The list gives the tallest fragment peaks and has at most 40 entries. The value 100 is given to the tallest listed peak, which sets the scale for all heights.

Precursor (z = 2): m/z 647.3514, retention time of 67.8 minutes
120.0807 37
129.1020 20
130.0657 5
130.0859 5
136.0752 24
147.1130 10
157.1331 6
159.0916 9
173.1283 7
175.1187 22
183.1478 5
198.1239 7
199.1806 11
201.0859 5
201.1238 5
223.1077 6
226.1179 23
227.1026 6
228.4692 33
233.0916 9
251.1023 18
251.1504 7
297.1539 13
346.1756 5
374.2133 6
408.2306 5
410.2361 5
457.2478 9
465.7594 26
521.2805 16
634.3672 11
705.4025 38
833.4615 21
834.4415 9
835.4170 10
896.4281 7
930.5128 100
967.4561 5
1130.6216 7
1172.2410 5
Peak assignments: 175.1187 (y1+); 374.2133 (y3+); 521.2805 (y4+); 634.3672 (y5+); 705.4025 (y6+); 833.4615 (y7+); 930.5128 (y8+); 465.7594 (y8++); 1130.6216 (y10+); 251.1023 (b2+); 457.2478 (y8-NH3++); 233.0916 (b2-H2O+); 346.1756 (b3-H2O+); 223.1077 (a2+); 173.1283 (int. SI-CO); 198.1239 (int. PQ-CO); 201.1238 (int. SI); 226.1179 (int. PQ); 297.1539 (int. PQA); 410.2361 (int. IPQA); 120.0807 (immonium F); 136.0752 (immonium Y)
Proposed sequence: YSIPQAIFAQR
Confidence: high
PTMs: none
Calculated monoisotopic mass: 1292.6877 Da
Precursor mass error: +0.4 ppm
Bonds covered: 9 of 10
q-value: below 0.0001
Observed mass: 1292.688 Da

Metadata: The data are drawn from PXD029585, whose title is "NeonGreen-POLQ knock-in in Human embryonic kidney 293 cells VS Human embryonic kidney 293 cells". Sample species: Homo sapiens. The sample: strain: HEK-293T; material: nuclear extract; extract: mNeonGreen-Trap immunoprecipitation. The protein sample was treated with trypsin for digestion. Mass spectrometer Orbitrap Exploris 480, fragmentation HCD.